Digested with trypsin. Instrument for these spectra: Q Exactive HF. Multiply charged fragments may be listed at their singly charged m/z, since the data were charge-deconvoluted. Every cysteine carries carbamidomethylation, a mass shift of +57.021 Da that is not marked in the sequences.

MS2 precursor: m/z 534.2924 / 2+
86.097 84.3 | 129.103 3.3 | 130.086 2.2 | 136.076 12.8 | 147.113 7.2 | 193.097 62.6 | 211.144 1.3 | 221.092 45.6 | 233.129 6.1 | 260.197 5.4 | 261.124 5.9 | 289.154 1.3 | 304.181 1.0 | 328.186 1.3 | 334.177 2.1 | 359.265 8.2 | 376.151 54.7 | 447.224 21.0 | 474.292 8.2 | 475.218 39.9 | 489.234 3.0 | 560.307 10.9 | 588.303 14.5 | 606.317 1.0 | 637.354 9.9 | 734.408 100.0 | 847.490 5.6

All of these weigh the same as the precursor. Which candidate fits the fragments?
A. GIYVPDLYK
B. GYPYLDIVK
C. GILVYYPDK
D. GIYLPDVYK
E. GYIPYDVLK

GYIPYDVLK, option E. Matching b and y ions: 3 for A, 5 for B, 1 for C, 3 for D and 9 for E.

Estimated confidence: firm, 99%
Ions assigned: 86.097 is Imm-L/I; 129.103 is y1-H2O; 130.086 is y1-NH3; 136.076 is Imm-Y; 147.113 is y1; 193.097 is a2; 211.144 is int IP; 221.092 is b2; 233.129 is int PY-CO; 260.197 is y2; 261.124 is int PY; 328.186 is int DVL; 334.177 is b3; 359.265 is y3; 376.151 is int PYD; 474.292 is y4; 475.218 is int PYDV; 489.234 is int IPYD; 588.303 is int PYDVL; 637.354 is y5; 734.408 is y6; 847.490 is y7